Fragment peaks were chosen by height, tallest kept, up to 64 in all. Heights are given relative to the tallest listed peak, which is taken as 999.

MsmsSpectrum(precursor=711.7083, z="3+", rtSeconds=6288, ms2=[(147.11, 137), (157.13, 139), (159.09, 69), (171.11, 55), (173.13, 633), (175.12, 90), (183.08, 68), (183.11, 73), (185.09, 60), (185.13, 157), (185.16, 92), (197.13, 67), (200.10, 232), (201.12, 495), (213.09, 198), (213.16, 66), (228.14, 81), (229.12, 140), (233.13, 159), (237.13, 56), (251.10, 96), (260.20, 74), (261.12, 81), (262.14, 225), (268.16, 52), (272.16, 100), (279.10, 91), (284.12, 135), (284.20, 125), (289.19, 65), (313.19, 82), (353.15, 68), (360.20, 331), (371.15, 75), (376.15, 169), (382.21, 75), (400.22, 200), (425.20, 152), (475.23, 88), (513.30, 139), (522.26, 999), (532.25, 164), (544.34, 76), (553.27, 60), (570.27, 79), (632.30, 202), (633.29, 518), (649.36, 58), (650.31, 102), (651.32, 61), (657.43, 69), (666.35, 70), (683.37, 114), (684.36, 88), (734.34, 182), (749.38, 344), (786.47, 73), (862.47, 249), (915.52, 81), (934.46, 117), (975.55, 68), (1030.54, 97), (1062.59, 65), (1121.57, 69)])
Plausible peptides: {"SIAQISTPDASSLLVQPYDK": "confident, 99%"}
Mods: none | Molecular formula: C94H153N23O33 | Calculated mass: 2132.1001 Da | Intensity explained: 73% | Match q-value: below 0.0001 | Precursor neutral mass: 2132.103 Da
Matched peaks: 522.26 = y_4, 173.13 = a_2, 633.29 = y_5-NH3, 201.12 = b_2, 749.38 = y_6, 862.47 = y_7, 200.10 = int(AQ), 262.14 = y_2, 632.30 = y_5-H2O, 400.22 = b_4, 213.09 = int(PD), 376.15 = int(PYD), 233.13 = int(PY-CO), 185.13 = int(IA), 425.20 = y_3, 513.30 = b_5, 157.13 = int(IA-CO), 147.11 = y_1, 284.12 = int(PDA), 683.37 = b_7-H2O, 650.31 = y_5, 272.16 = b_3, 251.10 = int(YD-CO), 185.16 = int(LV-CO), 279.10 = int(YD), 684.36 = b_7-NH3, 313.19 = int(IAQ), 261.12 = int(PY), 228.14 = int(VQ), 371.15 = int(PDAS), 382.21 = b_4-H2O, 183.11 = b_2-H2O, 975.55 = y_8, 213.16 = int(LV), 1062.59 = y_9, 185.09 = int(PD-CO)

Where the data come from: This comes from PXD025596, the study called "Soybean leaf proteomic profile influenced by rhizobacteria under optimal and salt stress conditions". This sample is of Glycine max origin. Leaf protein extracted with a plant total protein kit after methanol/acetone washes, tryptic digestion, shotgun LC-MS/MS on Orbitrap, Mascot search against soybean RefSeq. Sample details: material: leaf; setting: growth chamber, vermiculite; time: 28 days after planting. Protease for the digest: trypsin. MS used: Q Exactive HF.